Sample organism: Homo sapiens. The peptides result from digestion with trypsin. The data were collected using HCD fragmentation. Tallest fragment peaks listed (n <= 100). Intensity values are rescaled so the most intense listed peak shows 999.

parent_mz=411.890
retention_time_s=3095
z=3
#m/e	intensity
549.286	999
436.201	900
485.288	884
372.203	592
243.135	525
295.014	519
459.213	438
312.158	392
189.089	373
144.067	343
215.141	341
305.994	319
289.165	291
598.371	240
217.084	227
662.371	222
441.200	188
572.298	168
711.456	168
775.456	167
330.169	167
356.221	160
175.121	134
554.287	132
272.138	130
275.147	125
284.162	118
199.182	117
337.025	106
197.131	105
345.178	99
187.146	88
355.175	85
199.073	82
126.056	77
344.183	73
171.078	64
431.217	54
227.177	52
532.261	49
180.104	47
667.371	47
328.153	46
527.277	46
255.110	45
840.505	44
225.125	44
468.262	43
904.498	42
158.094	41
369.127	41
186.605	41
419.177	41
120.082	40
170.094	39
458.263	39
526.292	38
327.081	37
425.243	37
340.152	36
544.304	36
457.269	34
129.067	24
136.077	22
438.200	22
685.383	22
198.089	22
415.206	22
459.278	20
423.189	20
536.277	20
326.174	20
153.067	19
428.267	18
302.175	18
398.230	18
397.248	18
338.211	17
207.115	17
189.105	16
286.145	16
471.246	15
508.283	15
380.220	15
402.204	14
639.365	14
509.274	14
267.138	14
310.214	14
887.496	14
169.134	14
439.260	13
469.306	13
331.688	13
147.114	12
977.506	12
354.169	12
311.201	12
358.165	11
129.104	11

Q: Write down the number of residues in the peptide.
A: The peptide has 10 residues.

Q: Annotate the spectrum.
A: y1+ +R 175.121, y2+ +N 289.165, y3+ +M[Oxidation] 436.201, y4+ +L 549.286, y4++ 275.147, y5+ +L 662.371, y5++ 331.688, y6+ +L 775.456, y7+ +E 904.498, b2+ +DT 217.084, b3+ +L 330.169, b4+ +E 459.213, b5+ +L 572.298, b6+ +L 685.383, y1-NH3+ 158.094, y2-NH3+ 272.138, y3-CH4SO+ 372.203, y3-NH3+ 419.177, y4-CH4SO+ 485.288, y4-NH3+ 532.261, y5-CH4SO+ 598.371, y6-CH4SO+ 711.456, y7-CH4SO+ 840.505, b2-H2O+ 199.073, b3-H2O+ 312.158, b4-H2O+ 441.200, b5-H2O+ 554.287, b6-H2O+ 667.371, a2+ 189.089, a3+ 302.175, a4+ 431.217, a5+ 544.304, int. TL-CO 187.146, int. TL-H2O 197.131, int. LL-CO 199.182, int. TL 215.141, int. LE-H2O 225.125, int. LL 227.177, int. LE 243.135, int. TLE-H2O 326.174, int. LEL-H2O 338.211, int. TLE 344.183, int. LEL 356.221, int. TLEL 457.269, int. LELL 469.306

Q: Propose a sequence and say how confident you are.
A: DTLELLLM[Oxidation]NR 0.99

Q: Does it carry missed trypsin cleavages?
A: None present.

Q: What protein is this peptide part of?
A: Ankyrin repeat domain-containing protein 49 (ANKRD49, Q8WVL7), residues 189 to 198.

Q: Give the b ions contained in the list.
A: b2, b3, b4, b5 and b6.